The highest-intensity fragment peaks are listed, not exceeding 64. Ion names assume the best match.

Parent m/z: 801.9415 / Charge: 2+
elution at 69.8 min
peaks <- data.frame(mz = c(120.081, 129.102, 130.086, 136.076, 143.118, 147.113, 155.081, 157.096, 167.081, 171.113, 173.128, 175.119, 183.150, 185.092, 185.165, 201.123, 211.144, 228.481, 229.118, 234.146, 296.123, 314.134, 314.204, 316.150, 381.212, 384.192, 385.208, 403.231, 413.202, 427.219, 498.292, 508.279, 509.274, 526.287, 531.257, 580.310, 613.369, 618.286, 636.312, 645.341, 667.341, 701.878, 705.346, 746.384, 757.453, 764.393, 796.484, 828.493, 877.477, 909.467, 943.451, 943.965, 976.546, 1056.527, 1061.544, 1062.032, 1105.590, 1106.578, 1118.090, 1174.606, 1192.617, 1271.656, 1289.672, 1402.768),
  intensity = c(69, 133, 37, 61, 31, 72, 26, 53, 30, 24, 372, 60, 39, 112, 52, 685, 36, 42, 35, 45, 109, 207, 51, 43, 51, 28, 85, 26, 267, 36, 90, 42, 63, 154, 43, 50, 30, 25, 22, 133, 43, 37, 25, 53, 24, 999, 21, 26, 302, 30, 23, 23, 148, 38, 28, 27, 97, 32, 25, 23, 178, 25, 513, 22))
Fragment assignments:
  120.081 F immonium
  129.102 y1-H2O+
  130.086 y1-NH3+
  147.113 y1+
  157.096 internal PS-CO
  167.081 internal PS-H2O
  173.128 a2+
  183.150 internal IP-CO
  185.092 internal PS
  201.123 b2+
  211.144 internal IP
  229.118 internal EV
  234.146 y2+
  296.123 internal PSE-H2O
  314.134 internal PSE
  314.204 b3+
  316.150 internal SEV
  381.212 y3+
  413.202 internal PSEV
  427.219 internal IPSE
  498.292 b5+
  509.274 y5+
  526.287 internal PSEVL
  531.257 internal PSAGAF
  580.310 y6+
  645.341 y13++
  667.341 y7+
  701.878 y14++
  746.384 y8-H2O+
  764.393 y8+
  877.477 y9+
  976.546 y10+
  1105.590 y11+
  1174.606 y12-H2O+
  1192.617 y12+
  1271.656 y13-H2O+
  1289.672 y13+
  1402.768 y14+
Putative peptide: TVIPSEVLPSAGAFSK (99%)
Mods: none | Formula: C73H119N17O23 | Precursor error: +1.2 ppm | Protein: DNA polymerase theta (POLQ, O75417) | Residues: 1262-1277 | Measured neutral mass: 1601.868 Da | Order taken from the database: T1-V2, G12-A13

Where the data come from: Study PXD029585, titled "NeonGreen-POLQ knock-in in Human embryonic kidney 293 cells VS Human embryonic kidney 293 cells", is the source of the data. Sample origin: Homo sapiens. Conditions of this sample: strain: HEK-293T; material: nuclear extract; extract: mNeonGreen-Trap immunoprecipitation. Proteolytic enzyme: trypsin. The peptide ions were fragmented by HCD; the mass spectrometer was Orbitrap Exploris 480.